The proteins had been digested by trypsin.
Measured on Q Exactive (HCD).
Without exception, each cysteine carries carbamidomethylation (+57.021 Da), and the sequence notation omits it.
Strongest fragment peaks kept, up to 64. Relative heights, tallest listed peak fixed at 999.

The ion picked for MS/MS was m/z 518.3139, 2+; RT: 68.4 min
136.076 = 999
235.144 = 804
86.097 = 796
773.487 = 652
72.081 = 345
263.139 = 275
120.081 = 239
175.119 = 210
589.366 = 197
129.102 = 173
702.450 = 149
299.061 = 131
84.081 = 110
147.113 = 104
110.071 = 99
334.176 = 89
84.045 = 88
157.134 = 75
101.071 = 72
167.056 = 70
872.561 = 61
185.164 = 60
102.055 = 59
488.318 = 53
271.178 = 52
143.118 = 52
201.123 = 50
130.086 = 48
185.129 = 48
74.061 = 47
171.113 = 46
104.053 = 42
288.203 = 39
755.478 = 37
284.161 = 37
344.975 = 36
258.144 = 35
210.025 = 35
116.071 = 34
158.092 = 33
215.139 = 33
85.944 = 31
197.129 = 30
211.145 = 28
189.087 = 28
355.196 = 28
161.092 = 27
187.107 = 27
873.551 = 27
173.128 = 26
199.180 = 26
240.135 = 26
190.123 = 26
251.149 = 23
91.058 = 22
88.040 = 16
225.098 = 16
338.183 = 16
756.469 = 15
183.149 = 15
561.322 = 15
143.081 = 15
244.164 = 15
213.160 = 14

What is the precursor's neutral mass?
1034.613 Da, the result of (m/z minus 1.00728) times 2.

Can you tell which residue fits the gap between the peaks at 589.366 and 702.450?
That is a gap of 113.084, so it matches leucine or isoleucine (L/I) (residue mass 113.084).

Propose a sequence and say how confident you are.
#1 YVALTSLLR 99%

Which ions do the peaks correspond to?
{"imm(V)": 72.081, "imm(T)": 74.061, "imm(L/I)": 86.097, "imm(Y)": 136.076, "internal-VA-CO": 143.118, "internal-AL-CO": 157.134, "y1-NH3": 158.092, "internal-TS-CO": 161.092, "internal-VA": 171.113, "internal-SL-CO": 173.128, "y1": 175.119, "internal-AL": 185.129, "internal-TS": 189.087, "internal-LT-H2O": 197.129, "internal-SL": 201.123, "internal-LT": 215.139, "a2": 235.144, "b2": 263.139, "y2-NH3": 271.178, "y2": 288.203, "b3": 334.176, "y4": 488.318, "y5": 589.366, "y6": 702.450, "y7-H2O": 755.478, "y7": 773.487, "y8": 872.561}

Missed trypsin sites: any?
It has none.

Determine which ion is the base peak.
Peak m/z 136.076 -> imm(Y): the immonium ion of tyrosine.

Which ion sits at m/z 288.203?
The peak at m/z 288.203 is y2: the last 2 residues (LR), charge 1+.

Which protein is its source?
AP-1 complex subunit gamma-like 2 (AP1G2, O75843), residues 327 to 335.